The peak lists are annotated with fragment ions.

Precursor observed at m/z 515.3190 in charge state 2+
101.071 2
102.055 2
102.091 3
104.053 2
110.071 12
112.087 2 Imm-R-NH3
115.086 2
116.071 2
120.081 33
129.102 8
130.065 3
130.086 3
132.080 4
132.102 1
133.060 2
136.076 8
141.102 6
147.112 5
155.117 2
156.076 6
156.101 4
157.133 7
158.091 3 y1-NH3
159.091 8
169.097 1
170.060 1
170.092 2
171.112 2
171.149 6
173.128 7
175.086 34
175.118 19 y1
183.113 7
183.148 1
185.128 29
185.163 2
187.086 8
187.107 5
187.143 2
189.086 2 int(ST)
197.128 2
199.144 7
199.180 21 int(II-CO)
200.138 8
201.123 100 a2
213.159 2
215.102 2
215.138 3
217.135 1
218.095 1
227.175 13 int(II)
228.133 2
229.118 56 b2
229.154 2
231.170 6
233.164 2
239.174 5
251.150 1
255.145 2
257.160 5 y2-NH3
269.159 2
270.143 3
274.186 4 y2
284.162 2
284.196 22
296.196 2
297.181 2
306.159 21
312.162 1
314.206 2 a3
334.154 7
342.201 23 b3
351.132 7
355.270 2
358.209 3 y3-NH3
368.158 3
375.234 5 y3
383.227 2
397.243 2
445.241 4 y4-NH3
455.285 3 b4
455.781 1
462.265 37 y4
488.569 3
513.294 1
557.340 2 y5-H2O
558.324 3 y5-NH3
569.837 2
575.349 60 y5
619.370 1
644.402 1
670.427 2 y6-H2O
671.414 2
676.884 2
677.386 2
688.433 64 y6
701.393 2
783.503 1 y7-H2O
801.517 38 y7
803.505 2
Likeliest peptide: DIILISTVR [99%]
Mods: none
Monoisotopic mass: 1028.6230 Da
Precursor error: +0.4 ppm
Matched intensity: 56%
Backbone bonds with an ion: 7 of 8
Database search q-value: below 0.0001
Neutral mass: 1028.623 Da

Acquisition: The sample analysed here came from Drosophila melanogaster. Protease: trypsin. Data were collected with HCD fragmentation on Q Exactive.